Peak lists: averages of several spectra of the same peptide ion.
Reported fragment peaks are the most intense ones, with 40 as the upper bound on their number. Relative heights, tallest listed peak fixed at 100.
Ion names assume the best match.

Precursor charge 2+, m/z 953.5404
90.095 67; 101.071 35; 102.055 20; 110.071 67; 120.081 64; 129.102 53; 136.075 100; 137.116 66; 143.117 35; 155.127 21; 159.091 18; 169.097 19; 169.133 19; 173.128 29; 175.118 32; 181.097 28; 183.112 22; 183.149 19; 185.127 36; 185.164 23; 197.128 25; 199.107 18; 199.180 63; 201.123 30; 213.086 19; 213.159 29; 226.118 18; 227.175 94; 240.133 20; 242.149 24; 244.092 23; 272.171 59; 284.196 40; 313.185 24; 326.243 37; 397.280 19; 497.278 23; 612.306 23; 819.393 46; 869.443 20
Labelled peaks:
* 155.13 = y1
* 497.28 = y4
* 612.31 = y5
* 869.44 = y8
* 227.18 = b2
* 326.24 = b3
* 397.28 = b4
* 137.12 = y1-H2O
* 199.18 = a2
* 242.15 = internal GIA
* 284.20 = internal LVA
* 101.07 = Q immonium
Putative peptide: ILVAVGNISGIASVDDQVK[+8.0142] (90%)
Modified residues: a heavy SILAC label on K19; Intensity explained: 33%; Bond coverage: 7 of 18; Order not shown by the fragments: V5-I11, A12-V14, D16-V18

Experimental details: The sample was prepared from Escherichia coli. The fragmentation method was HCD.